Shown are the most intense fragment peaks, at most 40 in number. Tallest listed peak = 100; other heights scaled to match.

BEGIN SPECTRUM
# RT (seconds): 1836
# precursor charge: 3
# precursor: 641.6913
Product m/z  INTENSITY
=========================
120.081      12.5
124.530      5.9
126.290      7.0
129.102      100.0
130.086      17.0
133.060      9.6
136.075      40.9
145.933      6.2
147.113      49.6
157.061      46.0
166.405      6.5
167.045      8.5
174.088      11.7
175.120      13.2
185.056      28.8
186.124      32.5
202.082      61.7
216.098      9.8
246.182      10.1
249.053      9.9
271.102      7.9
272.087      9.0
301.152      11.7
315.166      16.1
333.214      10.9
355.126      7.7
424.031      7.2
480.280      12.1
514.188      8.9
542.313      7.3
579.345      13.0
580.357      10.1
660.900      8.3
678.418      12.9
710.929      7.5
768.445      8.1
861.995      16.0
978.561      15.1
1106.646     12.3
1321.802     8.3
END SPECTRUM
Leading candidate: SNSTNVTLKDGKVVFSVK (99%)
Mods: none
Elemental formula: C84H143N23O28
Precursor error: +2.5 ppm
Bonds covered: 10 of 17
Protein match: 60S ribosomal protein L28 (PF3D7_1142500, Q8IHU0)
Taxon: Plasmodium falciparum
Precursor neutral mass: 1922.052 Da
Matched peaks: 129.102: y1-H2O+, 202.082: b2+, 147.113: y1+, 186.124: GK internal, 185.056: b2-NH3+, 130.086: y1-NH3+, 315.166: TNV internal, 978.561: y9+, 579.345: y5+, 678.418: y6+, 120.081: imm F, 1106.646: y10+, 480.280: y4+, 301.152: KDG internal, 174.088: a2+, 333.214: y3+, 246.182: y2+, 216.098: TN internal, 272.087: b3-NH3+, 660.900: y12++, 271.102: b3-H2O+

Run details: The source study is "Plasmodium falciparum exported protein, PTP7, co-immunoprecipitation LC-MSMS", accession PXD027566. Sample origin: Plasmodium falciparum 3D7. Sample conditions: material: infected red blood cells, mid-trophozoite stage; genotype: PTP7-GFP endogenous tag; treatment: GFP-Trap pull-down of PTP7-GFP; time: mid-trophozoite stage; medium: RPMI 1640 with human serum and AlbuMAX II, human red blood cells; extract: co-immunoprecipitation eluate (GFP-Trap). The peptides result from digestion with trypsin. Instrument of acquisition: Q Exactive HF.